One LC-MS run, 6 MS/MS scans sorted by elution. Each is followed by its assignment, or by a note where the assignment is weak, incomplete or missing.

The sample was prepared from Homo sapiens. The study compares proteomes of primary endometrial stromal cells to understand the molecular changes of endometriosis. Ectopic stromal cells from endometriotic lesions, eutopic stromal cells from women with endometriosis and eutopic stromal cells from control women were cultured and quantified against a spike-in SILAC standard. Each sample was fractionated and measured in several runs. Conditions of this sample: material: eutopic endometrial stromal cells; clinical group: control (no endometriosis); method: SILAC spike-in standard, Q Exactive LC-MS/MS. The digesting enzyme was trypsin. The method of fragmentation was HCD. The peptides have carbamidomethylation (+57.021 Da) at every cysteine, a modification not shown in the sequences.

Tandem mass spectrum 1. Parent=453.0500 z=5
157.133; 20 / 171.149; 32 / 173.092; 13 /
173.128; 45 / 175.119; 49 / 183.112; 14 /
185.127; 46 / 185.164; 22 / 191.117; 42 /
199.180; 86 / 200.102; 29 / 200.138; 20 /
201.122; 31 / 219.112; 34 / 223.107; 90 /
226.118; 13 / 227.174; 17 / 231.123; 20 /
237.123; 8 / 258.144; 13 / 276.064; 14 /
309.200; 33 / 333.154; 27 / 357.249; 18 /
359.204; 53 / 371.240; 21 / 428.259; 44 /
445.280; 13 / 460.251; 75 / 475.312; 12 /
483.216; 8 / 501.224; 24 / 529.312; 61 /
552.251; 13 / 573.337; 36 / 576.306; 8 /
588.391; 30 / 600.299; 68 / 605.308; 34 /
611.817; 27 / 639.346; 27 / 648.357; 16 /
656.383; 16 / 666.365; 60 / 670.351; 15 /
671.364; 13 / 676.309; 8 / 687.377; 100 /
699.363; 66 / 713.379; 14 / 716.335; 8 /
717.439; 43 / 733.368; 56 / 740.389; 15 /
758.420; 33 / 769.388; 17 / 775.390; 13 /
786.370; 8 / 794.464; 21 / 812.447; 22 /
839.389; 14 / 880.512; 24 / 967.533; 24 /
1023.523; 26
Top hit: IIAGDKEVVIAQNDKHTGPVR via the M+1 peak (likely); IIAGDKEVVIAQ[Deamidated]NDKHTGPVR (long shot)
The extra dalton could be deamidation or an isotope peak.
Peak annotations (best match): 175.119 y1; 371.240 y3; 428.259 y4; 529.312 y5; 666.365 y6; 794.464 y7; 1023.523 y9; 576.306 y10²⁺; 611.817 y11²⁺; 227.174 b2; 648.357 y6-H2O; 758.420 y14-H2O²⁺; 199.180 a2

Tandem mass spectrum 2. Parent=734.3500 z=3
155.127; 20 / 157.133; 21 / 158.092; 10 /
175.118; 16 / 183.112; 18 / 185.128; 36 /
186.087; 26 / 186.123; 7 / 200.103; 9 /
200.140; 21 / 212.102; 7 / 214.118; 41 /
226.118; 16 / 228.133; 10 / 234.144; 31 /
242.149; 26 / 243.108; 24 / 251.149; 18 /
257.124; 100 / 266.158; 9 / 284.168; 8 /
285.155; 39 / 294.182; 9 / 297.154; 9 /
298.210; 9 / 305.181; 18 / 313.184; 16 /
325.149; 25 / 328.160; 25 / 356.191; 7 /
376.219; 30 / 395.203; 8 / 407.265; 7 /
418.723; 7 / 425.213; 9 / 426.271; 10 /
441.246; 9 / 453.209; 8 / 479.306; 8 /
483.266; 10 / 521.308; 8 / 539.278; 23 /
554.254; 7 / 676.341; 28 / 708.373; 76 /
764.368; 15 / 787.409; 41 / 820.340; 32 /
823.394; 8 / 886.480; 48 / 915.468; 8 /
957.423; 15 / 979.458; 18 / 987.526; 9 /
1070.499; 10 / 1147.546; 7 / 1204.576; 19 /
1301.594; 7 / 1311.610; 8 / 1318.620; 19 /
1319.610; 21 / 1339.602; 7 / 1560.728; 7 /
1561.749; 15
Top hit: GAQVN[Deamidated]AVNQNGCTPLHYAASK (toss-up); GAQVNAVNQN[Deamidated]GCTPLHYAASK (long shot); GAQVNAVN[Deamidated]QNGCTPLHYAASK (long shot); GAQVNAVNQ[Deamidated]NGCTPLHYAASK (long shot)
The doubt is over which residue is modified.
Peak annotations (best match): 234.144 y2; 305.181 y3; 376.219 y4; 539.278 y5; 676.341 y6; 886.480 y8; 987.526 y9; 1147.546 y10; 1204.576 y11; 1318.620 y12; 1560.728 y14; 257.124 b3; 356.191 b4; 1301.594 y12-NH3; 453.209 b5-H2O; 979.458 b10-H2O; 285.155 int. AVN

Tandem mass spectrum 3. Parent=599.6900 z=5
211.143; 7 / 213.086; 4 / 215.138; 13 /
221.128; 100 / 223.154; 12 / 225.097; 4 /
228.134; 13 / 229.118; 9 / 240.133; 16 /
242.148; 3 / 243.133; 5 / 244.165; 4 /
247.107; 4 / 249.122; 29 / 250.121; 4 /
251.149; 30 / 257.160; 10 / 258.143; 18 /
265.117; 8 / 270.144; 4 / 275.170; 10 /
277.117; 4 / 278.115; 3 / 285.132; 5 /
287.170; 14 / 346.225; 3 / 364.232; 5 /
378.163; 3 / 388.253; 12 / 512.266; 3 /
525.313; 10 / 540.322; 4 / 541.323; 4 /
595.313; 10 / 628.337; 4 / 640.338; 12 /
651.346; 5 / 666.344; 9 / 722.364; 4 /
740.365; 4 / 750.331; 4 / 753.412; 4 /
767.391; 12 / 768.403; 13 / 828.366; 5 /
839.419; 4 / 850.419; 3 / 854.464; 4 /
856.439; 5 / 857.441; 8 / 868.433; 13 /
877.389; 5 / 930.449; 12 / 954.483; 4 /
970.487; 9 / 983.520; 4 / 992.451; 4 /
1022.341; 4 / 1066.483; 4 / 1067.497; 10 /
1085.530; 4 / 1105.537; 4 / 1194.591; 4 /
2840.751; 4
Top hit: TFEEKDIELHLESSSHQ[Deamidated]ETLDHIQK (likely); TFEEKDIELHLESSSHQETLDHIQK via the M+1 peak (long shot)
The extra dalton could be deamidation or an isotope peak.
Peak annotations (best match): 275.170 y2; 388.253 y3; 525.313 y4; 640.338 y5; 854.464 y7; 983.520 y8; 249.122 b2; 378.163 b3; 750.331 b6; 992.451 b8; 1105.537 b9; 257.160 y2-H2O; 258.143 y2-NH3; 221.128 a2; 364.232 int. LHL

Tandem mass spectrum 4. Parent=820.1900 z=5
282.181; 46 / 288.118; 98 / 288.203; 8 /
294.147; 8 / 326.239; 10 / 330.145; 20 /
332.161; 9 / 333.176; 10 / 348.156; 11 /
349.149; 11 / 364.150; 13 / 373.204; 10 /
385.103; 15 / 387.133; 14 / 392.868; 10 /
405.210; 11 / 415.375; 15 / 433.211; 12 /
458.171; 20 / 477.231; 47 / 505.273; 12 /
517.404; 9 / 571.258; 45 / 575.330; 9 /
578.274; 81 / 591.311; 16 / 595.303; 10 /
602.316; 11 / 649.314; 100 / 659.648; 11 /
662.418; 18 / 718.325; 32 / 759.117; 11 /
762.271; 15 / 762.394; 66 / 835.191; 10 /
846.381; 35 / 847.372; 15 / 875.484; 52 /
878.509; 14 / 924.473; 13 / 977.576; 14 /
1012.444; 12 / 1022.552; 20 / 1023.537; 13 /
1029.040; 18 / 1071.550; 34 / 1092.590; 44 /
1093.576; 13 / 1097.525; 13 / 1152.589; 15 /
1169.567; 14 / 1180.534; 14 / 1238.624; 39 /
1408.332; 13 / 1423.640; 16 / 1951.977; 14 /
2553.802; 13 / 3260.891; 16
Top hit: SNNTSKPSHSVDAHTAEVNCLSFNPYSEFILATGSADK via the M+1 peak (toss-up)
Peak annotations: 333.176 y3; 477.231 y5; 578.274 y6; 649.314 y7; 762.394 y8; 875.484 y9; 1022.552 y10; 1238.624 y12; 659.648 b19³⁺; 330.145 int. PYS-H2O; 348.156 int. PYS; 349.149 int. SFN; 364.150 int. SEF

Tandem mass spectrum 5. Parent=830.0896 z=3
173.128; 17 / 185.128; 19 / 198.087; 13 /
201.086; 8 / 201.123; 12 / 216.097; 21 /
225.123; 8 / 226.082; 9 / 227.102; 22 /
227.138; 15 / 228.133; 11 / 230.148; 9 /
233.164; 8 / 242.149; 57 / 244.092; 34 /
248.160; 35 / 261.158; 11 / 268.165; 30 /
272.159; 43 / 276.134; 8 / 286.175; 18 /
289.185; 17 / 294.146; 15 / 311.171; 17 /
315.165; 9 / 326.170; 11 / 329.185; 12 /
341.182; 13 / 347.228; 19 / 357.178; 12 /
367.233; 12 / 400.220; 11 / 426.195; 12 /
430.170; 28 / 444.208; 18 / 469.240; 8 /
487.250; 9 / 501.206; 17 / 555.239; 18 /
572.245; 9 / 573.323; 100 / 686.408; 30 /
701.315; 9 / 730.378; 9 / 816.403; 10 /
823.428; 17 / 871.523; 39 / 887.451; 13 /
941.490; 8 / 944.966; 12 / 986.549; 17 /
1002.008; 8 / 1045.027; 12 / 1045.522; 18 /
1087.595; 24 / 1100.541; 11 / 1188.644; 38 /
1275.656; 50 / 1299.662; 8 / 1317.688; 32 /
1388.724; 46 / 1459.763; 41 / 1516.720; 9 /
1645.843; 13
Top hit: SALQSINEWAAQ[Deamidated]TTDGKLPEVTK (near certain)
Mass error: -0.9 ppm
Backbone bonds with an ion: 16 of 22
Peak annotations: 248.160 y2; 347.228 y3; 573.323 y5; 686.408 y6; 871.523 y8; 986.549 y9; 1087.595 y10; 1188.644 y11; 1317.688 y12; 1388.724 y13; 1459.763 y14; 730.378 y14²⁺; 1645.843 y15; 823.428 y15²⁺; 944.966 y17²⁺; 1045.027 y19²⁺; 272.159 b3; 400.220 b4; 487.250 b5; 1100.541 b10; 230.148 y2-H2O; 469.240 b5-H2O; 173.128 int. SI-CO; 185.128 int. AL; 198.087 int. QS-H2O; 201.086 int. AQ[Deamidated]; 201.123 int. SI; 216.097 int. QS; 226.082 int. NE-H2O; 227.102 int. PE; 228.133 int. IN; 242.149 int. LQ; 244.092 int. NE; 315.165 int. SIN; 326.170 int. PEV; 357.178 int. INE; 430.170 int. NEW; 444.208 int. SINE; 501.206 int. NEWA; 1045.522 y19²⁺ 13C

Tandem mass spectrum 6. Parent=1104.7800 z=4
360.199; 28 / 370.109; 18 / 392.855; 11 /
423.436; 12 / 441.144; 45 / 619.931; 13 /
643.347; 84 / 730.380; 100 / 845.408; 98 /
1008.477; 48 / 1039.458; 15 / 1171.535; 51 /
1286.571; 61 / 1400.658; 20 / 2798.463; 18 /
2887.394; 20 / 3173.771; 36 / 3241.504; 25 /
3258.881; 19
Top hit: HEAFESDLAAHQDRVEQIAAIAQELNELDYYDSPSVNAR via the M+1 peak (toss-up)
Peak annotations: 360.199 y3; 643.347 y6; 730.380 y7; 845.408 y8; 1008.477 y9; 1171.535 y10; 1286.571 y11; 2887.394 b26